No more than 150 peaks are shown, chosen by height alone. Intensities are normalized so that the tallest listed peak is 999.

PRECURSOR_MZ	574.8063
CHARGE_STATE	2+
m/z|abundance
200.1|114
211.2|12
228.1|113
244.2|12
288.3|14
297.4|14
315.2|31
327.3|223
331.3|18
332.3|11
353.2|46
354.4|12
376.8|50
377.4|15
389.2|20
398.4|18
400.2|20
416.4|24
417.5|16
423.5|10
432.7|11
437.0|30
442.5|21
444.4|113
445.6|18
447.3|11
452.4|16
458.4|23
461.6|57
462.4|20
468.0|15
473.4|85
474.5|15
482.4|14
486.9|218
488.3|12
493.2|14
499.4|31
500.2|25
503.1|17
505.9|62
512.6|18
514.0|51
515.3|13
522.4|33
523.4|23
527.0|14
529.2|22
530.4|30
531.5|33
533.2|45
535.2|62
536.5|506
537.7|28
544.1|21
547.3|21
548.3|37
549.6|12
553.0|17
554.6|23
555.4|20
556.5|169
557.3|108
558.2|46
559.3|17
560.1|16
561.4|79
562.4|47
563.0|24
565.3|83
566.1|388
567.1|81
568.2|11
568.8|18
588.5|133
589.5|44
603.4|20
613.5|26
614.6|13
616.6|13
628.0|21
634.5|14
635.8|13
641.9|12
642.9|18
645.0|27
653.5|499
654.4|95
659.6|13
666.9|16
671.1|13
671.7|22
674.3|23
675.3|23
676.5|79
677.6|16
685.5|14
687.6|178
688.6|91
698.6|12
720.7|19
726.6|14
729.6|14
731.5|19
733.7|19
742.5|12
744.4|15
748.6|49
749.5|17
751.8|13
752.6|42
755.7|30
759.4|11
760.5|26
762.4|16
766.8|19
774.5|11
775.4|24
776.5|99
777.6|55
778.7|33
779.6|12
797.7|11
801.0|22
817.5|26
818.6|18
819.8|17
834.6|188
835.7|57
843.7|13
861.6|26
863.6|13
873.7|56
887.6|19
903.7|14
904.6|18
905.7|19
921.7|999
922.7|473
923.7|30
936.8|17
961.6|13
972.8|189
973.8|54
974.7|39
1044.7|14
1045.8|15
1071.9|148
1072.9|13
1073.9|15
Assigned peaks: 416.4 is y3 | 444.4 is b4-H2O | 462.4 is b4 | 473.4 is y4 | 474.5 is y4 13C | 561.4 is b5 | 566.1 is p-H2O++ | 588.5 is y5 | 589.5 is y5 13C | 676.5 is b6 | 677.6 is b6 13C | 687.6 is y6 | 688.6 is y6 13C | 817.5 is y7-NH3 | 834.6 is y7 | 835.7 is y7 13C | 861.6 is b8 | 921.7 is y8 | 922.7 is y8 13C
Top candidate: NISFVDGQLR 99%
Mods: none
Formula: C50H81N15O16
Theoretical neutral mass: 1147.5986 Da
Share of listed intensity explained: 37%
Bonds covered: 7 of 9
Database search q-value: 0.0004
Neutral mass: 1147.598 Da
Order taken from the database: N1-I2, L9-R10

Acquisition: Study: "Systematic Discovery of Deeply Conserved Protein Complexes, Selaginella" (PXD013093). Material from Selaginella moellendorffii was analysed. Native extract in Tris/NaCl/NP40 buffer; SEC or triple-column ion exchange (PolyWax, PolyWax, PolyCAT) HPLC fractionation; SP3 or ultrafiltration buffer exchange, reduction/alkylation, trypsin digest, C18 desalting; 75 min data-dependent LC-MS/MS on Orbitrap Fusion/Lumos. Conditions of this sample: run type: fraction series; material: green tissue; extract: native protein extract, size exclusion chromatography; fraction: SEC fraction 33. Proteolysis: trypsin. Tandem mass spectra were obtained on Orbitrap Fusion Lumos. Fragment m/z values are accurate only to about 0.5.